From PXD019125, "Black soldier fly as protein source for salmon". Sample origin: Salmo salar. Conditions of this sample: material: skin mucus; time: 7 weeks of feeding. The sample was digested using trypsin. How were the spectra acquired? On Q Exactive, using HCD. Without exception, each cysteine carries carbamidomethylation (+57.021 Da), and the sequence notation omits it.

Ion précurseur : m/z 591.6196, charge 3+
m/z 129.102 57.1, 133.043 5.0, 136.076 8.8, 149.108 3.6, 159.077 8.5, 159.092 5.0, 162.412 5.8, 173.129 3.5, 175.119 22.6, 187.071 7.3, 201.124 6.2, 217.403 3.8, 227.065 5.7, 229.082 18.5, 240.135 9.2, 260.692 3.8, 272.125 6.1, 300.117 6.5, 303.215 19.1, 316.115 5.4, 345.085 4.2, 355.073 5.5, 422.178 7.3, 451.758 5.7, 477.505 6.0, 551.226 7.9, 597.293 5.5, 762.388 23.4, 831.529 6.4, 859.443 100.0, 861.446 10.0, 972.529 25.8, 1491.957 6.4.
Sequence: (+42.01)-ADAEDEKLPSGWEKR
Chance of being right: 99%
Modifications: acetylation on the N-terminus
Elemental formula: C76H117N21O28
Theoretical neutral mass: 1771.8377 Da
Order not shown by the fragments: A1-D2, E4-K7, S10-E13
Interpreted peaks:
DA-CO internal	159.077
imm W	159.092
y1+	175.119
DA internal	187.071
b2+	229.082
a3+	272.125
b3+	300.117
y2+	303.215
DAE internal	316.115
y6+	762.388
y7+	859.443
y8+	972.529